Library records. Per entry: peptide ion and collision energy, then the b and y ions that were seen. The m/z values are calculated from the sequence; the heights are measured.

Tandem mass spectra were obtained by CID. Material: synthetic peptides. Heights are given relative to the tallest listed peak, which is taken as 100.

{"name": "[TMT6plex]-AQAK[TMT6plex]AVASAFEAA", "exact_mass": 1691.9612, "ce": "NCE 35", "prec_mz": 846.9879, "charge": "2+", "ms2": [
  {"mass": 766.945, "rel_int": 100, "ann": "b11^2"},
  {"mass": 802.464, "rel_int": 47, "ann": "b12^2"},
  {"mass": 702.424, "rel_int": 26, "ann": "b10^2"},
  {"mass": 628.890, "rel_int": 25, "ann": "b9^2"},
  {"mass": 593.371, "rel_int": 16, "ann": "b8^2"},
  {"mass": 514.337, "rel_int": 14, "ann": "b6^2"},
  {"mass": 549.855, "rel_int": 11, "ann": "b7^2"},
  {"mass": 1027.666, "rel_int": 7, "ann": "b6"},
  {"mass": 429.266, "rel_int": 5, "ann": "b2"},
  {"mass": 500.303, "rel_int": 5, "ann": "b3"},
  {"mass": 1098.703, "rel_int": 5, "ann": "b7"},
  {"mass": 928.598, "rel_int": 4, "ann": "b5"},
  {"mass": 857.561, "rel_int": 3, "ann": "b4"},
  {"mass": 301.207, "rel_int": 2, "ann": "b1"},
  {"mass": 1185.736, "rel_int": 2, "ann": "b8"},
  {"mass": 1256.773, "rel_int": 2, "ann": "b9"},
  {"mass": 1193.673, "rel_int": 1, "ann": "y10"},
  {"mass": 1264.710, "rel_int": 1, "ann": "y11"},
  {"mass": 1392.768, "rel_int": 1, "ann": "y12"},
  {"mass": 1403.841, "rel_int": 1, "ann": "b10"}
]}

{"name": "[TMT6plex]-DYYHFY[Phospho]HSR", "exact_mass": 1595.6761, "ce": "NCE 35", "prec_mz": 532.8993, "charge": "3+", "ms2": [
  {"mass": 671.324, "rel_int": 100, "ann": "b3"},
  {"mass": 404.695, "rel_int": 82, "ann": "b4^2"},
  {"mass": 789.308, "rel_int": 76, "ann": "y5"},
  {"mass": 395.158, "rel_int": 57, "ann": "y5^2"},
  {"mass": 642.240, "rel_int": 57, "ann": "y4"},
  {"mass": 463.687, "rel_int": 52, "ann": "y6^2"},
  {"mass": 508.260, "rel_int": 31, "ann": "b2"},
  {"mass": 808.383, "rel_int": 31, "ann": "b4"},
  {"mass": 478.229, "rel_int": 27, "ann": "b5^2"},
  {"mass": 599.744, "rel_int": 26, "ann": "b6^2"},
  {"mass": 345.197, "rel_int": 25, "ann": "b1"},
  {"mass": 399.210, "rel_int": 21, "ann": "y3"},
  {"mass": 626.750, "rel_int": 21, "ann": "y8^2"},
  {"mass": 711.789, "rel_int": 17, "ann": "b8^2"},
  {"mass": 668.273, "rel_int": 15, "ann": "b7^2"},
  {"mass": 175.119, "rel_int": 11, "ann": "y1"},
  {"mass": 262.151, "rel_int": 9, "ann": "y2"},
  {"mass": 545.219, "rel_int": 6, "ann": "y7^2"},
  {"mass": 321.623, "rel_int": 4, "ann": "y4^2"},
  {"mass": 926.367, "rel_int": 4, "ann": "y6"},
  {"mass": 200.109, "rel_int": 2, "ann": "y3^2"},
  {"mass": 955.451, "rel_int": 2, "ann": "b5"},
  {"mass": 1198.481, "rel_int": 2, "ann": "b6"}
]}

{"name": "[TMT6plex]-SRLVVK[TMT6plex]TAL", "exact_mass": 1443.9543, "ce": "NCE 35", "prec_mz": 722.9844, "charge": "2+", "ms2": [
  {"mass": 657.437, "rel_int": 100, "ann": "b8^2"},
  {"mass": 621.919, "rel_int": 96, "ann": "b7^2"},
  {"mass": 571.395, "rel_int": 65, "ann": "b6^2"},
  {"mass": 972.665, "rel_int": 40, "ann": "y7"},
  {"mass": 661.445, "rel_int": 31, "ann": "y4"},
  {"mass": 760.513, "rel_int": 23, "ann": "y5"},
  {"mass": 859.581, "rel_int": 21, "ann": "y6"},
  {"mass": 784.524, "rel_int": 20, "ann": "b5"},
  {"mass": 473.303, "rel_int": 19, "ann": "b2"},
  {"mass": 685.456, "rel_int": 11, "ann": "b4"},
  {"mass": 564.887, "rel_int": 8, "ann": "y8^2"},
  {"mass": 586.387, "rel_int": 8, "ann": "b3"},
  {"mass": 317.202, "rel_int": 4, "ann": "b1"},
  {"mass": 1128.767, "rel_int": 3, "ann": "y8"},
  {"mass": 1141.782, "rel_int": 3, "ann": "b6"},
  {"mass": 1242.830, "rel_int": 2, "ann": "b7"},
  {"mass": 430.294, "rel_int": 1, "ann": "y6^2"},
  {"mass": 486.836, "rel_int": 1, "ann": "y7^2"}
]}